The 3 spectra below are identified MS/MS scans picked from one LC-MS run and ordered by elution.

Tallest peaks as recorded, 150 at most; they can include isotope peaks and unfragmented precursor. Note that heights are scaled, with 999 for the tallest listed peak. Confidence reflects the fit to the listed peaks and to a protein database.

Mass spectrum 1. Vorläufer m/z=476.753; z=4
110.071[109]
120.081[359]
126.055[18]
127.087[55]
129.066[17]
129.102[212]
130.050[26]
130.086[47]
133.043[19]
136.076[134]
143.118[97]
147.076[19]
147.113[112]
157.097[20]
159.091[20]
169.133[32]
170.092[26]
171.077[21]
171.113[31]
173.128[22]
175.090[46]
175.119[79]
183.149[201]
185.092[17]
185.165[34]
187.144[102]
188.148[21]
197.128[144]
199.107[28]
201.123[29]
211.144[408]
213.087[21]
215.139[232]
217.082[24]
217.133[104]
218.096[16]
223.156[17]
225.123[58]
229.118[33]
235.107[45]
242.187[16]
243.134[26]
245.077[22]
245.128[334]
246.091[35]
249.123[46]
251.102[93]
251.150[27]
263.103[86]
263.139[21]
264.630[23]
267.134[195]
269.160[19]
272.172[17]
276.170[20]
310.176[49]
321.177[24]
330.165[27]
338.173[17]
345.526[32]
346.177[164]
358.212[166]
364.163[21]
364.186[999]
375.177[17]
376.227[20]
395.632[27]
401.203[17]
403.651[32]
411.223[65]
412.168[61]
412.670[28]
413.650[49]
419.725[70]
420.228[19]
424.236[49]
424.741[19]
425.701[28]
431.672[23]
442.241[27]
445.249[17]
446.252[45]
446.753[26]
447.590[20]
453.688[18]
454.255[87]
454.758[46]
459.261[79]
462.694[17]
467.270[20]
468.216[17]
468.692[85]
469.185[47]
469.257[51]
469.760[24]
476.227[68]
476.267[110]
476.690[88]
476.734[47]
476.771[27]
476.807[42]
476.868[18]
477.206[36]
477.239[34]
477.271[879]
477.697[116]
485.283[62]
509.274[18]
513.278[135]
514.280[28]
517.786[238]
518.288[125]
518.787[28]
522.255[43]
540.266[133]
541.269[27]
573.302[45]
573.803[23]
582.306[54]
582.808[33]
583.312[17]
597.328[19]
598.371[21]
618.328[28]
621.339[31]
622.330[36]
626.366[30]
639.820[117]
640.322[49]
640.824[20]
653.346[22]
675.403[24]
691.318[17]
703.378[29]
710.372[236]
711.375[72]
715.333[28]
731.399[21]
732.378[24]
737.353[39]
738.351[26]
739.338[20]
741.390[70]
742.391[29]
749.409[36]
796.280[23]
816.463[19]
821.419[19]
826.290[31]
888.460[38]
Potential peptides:
1) RPTSALDEPVSHWRPR (confidence 90%)
PTMs: none | Chemical formula: C83H130N28O24 | Calculated mass: 1902.9813 Da | Residues the ladder does not order: R1-S4, S11-R14
Peak assignments:
175.119 y(1)
272.172 y(2)
419.725 y(6)^2
469.257 y(7)^2
517.786 y(8)^2
345.526 y(8)^3
582.306 y(9)^2
639.820 y(10)^2
442.241 b(4)
513.278 b(5)
626.366 b(6)
741.390 b(7)
597.328 y(4)-NH3
821.419 y(6)-NH3
509.274 y(8)-NH3^2
573.302 y(9)-H2O^2
485.283 a(5)
598.371 a(6)
110.071 Imm-H
159.091 Imm-W
420.228 y(6)^2 iso1
469.760 y(7)^2 iso1
514.280 b(5) iso1
518.288 y(8)^2 iso1
518.787 y(8)^2 iso2
573.803 y(9)-H2O^2 iso1
582.808 y(9)^2 iso1
583.312 y(9)^2 iso2
640.322 y(10)^2 iso1
640.824 y(10)^2 iso2
742.391 b(7) iso1

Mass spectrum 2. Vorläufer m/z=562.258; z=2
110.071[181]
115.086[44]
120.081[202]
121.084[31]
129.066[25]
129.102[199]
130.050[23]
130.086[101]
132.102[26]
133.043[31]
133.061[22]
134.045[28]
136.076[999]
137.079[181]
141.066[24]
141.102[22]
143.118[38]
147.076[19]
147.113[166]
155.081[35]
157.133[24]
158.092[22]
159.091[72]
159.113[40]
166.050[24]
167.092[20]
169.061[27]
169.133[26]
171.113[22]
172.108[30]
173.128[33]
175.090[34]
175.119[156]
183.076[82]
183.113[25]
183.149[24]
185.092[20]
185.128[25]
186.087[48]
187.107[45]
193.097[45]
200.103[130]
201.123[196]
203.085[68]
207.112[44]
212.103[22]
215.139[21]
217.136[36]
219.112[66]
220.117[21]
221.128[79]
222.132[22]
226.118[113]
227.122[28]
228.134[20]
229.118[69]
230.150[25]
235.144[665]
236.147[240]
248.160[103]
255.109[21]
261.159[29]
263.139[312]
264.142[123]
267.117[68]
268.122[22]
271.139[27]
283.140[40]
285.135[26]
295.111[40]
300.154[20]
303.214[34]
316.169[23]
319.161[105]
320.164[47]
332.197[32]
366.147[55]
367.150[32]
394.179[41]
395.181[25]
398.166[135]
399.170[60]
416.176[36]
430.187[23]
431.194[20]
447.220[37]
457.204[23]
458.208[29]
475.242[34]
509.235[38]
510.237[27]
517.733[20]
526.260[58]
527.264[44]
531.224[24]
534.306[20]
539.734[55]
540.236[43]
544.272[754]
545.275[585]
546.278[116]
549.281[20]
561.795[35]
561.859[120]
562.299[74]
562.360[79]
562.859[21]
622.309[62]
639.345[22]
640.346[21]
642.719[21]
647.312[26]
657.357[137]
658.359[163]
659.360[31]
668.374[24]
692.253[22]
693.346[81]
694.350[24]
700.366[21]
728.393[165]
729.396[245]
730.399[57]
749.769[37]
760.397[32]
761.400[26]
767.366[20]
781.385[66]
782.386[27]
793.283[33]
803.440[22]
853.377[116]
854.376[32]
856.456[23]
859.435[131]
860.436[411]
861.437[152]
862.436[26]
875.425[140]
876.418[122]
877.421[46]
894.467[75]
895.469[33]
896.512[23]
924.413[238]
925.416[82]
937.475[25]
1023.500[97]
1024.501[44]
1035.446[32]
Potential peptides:
1) AQAC[Carbamidomethyl]AFWNR (confidence 90%)
PTMs: carbamidomethylation on C4 | Chemical formula: C49H70N16O13S | Calculated mass: 1122.5029 Da | Residues the ladder does not order: A1-Q2, W7-N8
Peak assignments:
175.119 y(1)
475.242 y(3)
622.309 y(4)
693.346 y(5)
853.377 y(6)
924.413 y(7)
200.103 b(2)
271.139 b(3)
158.092 y(1)-NH3
1035.446 y(8)-NH3
183.076 b(2)-NH3
172.108 a(2)
120.081 Imm-F
133.043 Imm-C(cam)
159.091 Imm-W
121.084 Imm-F iso1
694.350 y(5) iso1
854.376 y(6) iso1
925.416 y(7) iso1
Probably mixed in: DLLFRDDTK (2+), giving y(1) 147.113, b(2) 229.118, y(2) 248.160, b(6) 760.397, y(6) 781.385, b(7) 875.425, y(7) 894.467

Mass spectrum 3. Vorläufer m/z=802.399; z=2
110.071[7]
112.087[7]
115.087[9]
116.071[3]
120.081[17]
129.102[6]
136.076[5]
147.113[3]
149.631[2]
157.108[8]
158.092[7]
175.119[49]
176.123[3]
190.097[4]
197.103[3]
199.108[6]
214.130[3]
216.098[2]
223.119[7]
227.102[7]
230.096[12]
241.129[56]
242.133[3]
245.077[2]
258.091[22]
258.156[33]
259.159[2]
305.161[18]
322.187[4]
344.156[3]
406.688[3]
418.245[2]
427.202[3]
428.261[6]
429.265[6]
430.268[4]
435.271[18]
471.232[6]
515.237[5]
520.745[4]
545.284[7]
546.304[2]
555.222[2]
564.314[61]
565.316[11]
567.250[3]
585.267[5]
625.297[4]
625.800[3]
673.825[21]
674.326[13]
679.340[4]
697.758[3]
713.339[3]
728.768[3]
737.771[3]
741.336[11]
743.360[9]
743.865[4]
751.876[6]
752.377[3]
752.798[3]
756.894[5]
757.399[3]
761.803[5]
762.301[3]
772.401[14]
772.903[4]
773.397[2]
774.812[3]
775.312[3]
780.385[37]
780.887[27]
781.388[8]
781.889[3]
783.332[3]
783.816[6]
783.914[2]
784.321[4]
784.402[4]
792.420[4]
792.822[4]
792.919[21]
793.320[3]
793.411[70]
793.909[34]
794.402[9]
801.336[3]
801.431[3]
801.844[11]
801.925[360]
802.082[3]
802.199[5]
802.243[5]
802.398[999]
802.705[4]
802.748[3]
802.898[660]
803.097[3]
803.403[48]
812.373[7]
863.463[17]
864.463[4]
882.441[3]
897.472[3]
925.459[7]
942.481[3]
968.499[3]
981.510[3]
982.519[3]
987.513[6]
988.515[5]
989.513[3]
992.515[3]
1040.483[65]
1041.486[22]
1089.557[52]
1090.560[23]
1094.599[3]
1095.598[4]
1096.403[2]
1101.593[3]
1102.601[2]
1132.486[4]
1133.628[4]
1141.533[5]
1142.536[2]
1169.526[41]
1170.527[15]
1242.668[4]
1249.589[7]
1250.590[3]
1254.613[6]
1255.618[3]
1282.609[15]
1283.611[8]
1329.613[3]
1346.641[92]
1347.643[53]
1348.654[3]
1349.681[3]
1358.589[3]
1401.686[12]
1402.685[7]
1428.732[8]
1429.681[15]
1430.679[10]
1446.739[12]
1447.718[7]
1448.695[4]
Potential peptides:
1) TRPC[Carbamidomethyl]PEAIDEIFR (confidence 99%)
PTMs: carbamidomethylation on C4 | Chemical formula: C69H110N20O22S | Calculated mass: 1602.7824 Da | Residues the ladder does not order: P5-E6
Peak assignments:
175.119 y(1)
322.187 y(2)
435.271 y(3)
564.314 y(4)
679.340 y(5)
792.420 y(6)
863.463 y(7)
1089.557 y(9)
545.284 y(9)^2
1249.589 y(10)
625.297 y(10)^2
1346.641 y(11)
673.825 y(11)^2
751.876 y(12)^2
258.156 b(2)
515.237 b(4)
741.336 b(6)
812.373 b(7)
406.688 b(7)^2
925.459 b(8)
1040.483 b(9)
520.745 b(9)^2
1169.526 b(10)
585.267 b(10)^2
1282.609 b(11)
1429.681 b(12)
157.108 y(1)-H2O
158.092 y(1)-NH3
305.161 y(2)-NH3
418.245 y(3)-NH3
546.304 y(4)-H2O
1329.613 y(11)-NH3
743.360 y(12)-NH3^2
241.129 b(2)-NH3
713.339 a(6)
1141.533 a(10)
1254.613 a(11)
1401.686 a(12)
802.398 precursor^2
199.108 internal PE-CO
227.102 internal PE
230.096 internal PC[Carbamidomethyl]-CO
245.077 internal DE
258.091 internal PC[Carbamidomethyl]
555.222 internal PC[Carbamidomethyl]PEA
112.087 Imm-R-NH3
120.081 Imm-F
176.123 y(1) iso1
242.133 b(2)-NH3 iso1
259.159 b(2) iso1
565.316 y(4) iso1
625.800 y(10)^2 iso1
674.326 y(11)^2 iso1
743.865 y(12)-NH3^2 iso1
752.377 y(12)^2 iso1
802.898 precursor^2 iso1
803.403 precursor^2 iso2
864.463 y(7) iso1
1041.486 b(9) iso1
1090.560 y(9) iso1
1142.536 a(10) iso1
1170.527 b(10) iso1
1250.590 y(10) iso1
1255.618 a(11) iso1
1283.611 b(11) iso1
1347.643 y(11) iso1
1348.654 y(11) iso2
1402.685 a(12) iso1
1430.679 b(12) iso1

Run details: Sample organism: Bos taurus. Limited proteolysis coupled to mass spectrometry (LiP-MS) was used to map structural changes in the rod cyclic nucleotide-gated channel when it binds calmodulin, directly in native bovine rod outer segment membranes. Membrane suspensions were incubated with increasing amounts of calmodulin (0-3 ug) and briefly digested with proteinase K (LiP), or mock-treated with water as trypsin-only controls, in quadruplicates. Sample details: material: rod outer segment membranes. Digested with trypsin. Acquired on Orbitrap Exploris 480 with HCD.